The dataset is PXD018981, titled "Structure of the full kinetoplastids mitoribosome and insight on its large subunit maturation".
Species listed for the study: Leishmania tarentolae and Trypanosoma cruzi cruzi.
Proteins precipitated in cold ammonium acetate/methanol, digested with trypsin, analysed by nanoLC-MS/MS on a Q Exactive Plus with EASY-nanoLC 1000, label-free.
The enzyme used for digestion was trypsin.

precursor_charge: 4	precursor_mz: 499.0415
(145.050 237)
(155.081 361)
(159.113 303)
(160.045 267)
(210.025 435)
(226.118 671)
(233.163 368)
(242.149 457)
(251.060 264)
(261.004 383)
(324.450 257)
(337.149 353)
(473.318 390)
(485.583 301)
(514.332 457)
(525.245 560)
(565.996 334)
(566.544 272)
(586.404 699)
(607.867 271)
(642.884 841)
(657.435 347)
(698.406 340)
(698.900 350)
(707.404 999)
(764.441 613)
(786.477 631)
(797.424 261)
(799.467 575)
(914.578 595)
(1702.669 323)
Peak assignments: y13^2 (707.40); y12^2 (642.88); y5 (586.40); internal GPA (226.12); y7 (786.48); y8 (914.58); y15^2 (799.47); b2 (242.15); y9^2 (514.33); y4 (473.32); internal GP (155.08); y13-17^2 (698.90); y6 (657.44); y13-18^2 (698.41)
Best match: LQGPALEAGELKEALGLKR, probability 99%
PTMs: none
Molecular formula: C88H153N25O27
Calculated mass: 1992.1368 Da
Mass error: +0.1 ppm
Backbone bonds with an ion: 10 of 18
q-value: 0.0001
Observed mass: 1992.137 Da
Order not shown by the fragments: L1-Q2, G3-P4, A5-L6, A8-E10, G16-R19